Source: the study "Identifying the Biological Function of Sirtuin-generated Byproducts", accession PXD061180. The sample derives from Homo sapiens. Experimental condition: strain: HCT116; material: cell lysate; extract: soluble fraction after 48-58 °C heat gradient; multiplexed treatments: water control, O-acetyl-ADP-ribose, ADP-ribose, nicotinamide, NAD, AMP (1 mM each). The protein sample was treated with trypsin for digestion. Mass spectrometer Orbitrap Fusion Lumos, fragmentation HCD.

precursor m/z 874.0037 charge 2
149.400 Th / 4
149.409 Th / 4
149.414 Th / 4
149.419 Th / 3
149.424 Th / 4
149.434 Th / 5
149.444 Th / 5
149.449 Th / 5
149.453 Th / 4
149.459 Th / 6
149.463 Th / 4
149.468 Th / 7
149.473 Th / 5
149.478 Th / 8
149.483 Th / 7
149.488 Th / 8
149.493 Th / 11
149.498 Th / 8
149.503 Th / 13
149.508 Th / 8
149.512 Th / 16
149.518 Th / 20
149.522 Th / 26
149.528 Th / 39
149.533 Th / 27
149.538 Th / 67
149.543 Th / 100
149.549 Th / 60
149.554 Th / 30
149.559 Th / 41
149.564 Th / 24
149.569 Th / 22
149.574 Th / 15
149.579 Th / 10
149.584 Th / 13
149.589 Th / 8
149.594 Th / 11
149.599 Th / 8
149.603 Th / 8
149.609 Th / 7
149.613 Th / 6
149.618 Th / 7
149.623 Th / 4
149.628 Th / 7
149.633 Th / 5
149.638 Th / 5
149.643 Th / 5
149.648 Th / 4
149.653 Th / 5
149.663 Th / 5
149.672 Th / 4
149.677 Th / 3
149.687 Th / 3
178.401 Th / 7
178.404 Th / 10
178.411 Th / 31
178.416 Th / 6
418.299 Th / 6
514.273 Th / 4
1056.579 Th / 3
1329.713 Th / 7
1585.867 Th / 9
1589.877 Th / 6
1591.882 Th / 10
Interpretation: no peptide assigned
Observed mass: 1745.993 Da